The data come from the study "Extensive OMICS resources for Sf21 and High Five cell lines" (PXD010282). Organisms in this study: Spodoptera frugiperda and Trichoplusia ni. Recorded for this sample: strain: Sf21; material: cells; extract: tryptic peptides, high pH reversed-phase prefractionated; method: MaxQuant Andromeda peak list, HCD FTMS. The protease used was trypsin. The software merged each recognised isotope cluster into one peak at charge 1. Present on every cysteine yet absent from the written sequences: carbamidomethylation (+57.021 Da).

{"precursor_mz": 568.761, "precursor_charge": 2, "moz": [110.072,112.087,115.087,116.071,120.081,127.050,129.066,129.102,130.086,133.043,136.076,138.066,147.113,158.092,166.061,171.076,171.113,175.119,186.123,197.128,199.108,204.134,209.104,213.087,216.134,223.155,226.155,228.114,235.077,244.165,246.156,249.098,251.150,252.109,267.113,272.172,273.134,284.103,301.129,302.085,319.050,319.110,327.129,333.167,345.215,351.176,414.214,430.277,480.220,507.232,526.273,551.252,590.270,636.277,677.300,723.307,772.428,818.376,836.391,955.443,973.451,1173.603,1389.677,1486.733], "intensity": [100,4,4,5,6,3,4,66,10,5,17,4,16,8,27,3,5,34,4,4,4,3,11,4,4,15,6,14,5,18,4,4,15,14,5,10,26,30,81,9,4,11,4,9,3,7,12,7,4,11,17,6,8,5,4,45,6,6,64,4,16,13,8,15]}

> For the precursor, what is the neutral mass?
Take the m/z, subtract 1.00728, multiply what remains by 2, and you get 1135.507 Da.

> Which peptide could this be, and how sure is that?
YHLSECTAR
Confidence: 0.99
Other contenders: none

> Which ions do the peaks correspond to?
110.072 imm(H), 112.087 imm(R-NH3), 133.043 imm(C(cam)), 136.076 imm(Y), 158.092 y1-NH3, 175.119 y1, 223.155 internal HL-CO, 246.156 y2, 251.150 internal HL, 273.134 a2, 301.129 b2, 414.214 b3, 507.232 y4, 636.277 y5, 723.307 y6, 818.376 y7-H2O, 836.391 y7, 955.443 y8-H2O, 973.451 y8

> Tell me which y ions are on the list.
y1, y2, y4, y5, y6, y7 and y8.

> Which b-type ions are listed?
b2 and b3.

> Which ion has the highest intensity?
The identity of the m/z 110.072 peak is imm(H): the immonium ion of histidine.